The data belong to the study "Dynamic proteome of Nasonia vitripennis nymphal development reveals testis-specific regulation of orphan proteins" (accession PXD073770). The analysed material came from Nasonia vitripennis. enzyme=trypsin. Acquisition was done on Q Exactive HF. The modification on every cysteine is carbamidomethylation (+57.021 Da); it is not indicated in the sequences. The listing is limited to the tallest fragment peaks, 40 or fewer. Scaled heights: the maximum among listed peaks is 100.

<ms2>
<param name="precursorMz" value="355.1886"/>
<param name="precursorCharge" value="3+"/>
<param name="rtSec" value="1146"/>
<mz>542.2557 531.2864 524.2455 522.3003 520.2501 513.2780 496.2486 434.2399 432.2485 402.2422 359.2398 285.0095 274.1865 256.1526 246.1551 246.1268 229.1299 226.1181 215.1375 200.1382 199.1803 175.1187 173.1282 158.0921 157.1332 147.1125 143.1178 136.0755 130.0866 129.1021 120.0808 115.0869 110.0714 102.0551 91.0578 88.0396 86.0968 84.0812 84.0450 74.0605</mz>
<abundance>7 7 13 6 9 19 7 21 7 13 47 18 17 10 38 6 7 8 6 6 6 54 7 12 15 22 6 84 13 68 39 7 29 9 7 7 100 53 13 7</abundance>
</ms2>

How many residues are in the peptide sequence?
Residue count: 9.

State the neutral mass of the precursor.
Subtract 1.00728 from the m/z and multiply the result by 3: 1062.544 Da.

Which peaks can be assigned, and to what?
* 175.1187 = y1+
* 246.1551 = y2+
* 359.2398 = y3+
* 522.3003 = y4+
* 542.2557 = b5+
* 158.0921 = y1-NH3+
* 229.1299 = y2-NH3+
* 226.1181 = b2-NH3+
* 524.2455 = b5-H2O+
* 84.0812 = immonium K-NH3
* 86.0968 = immonium L/I
* 88.0396 = immonium D
* 136.0755 = immonium Y

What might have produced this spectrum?
NKPDSYLAR (98%)

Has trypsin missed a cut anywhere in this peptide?
Count: 0.

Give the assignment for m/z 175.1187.
Peak m/z 175.1187 -> y1+: the last residue (R), charge 1+.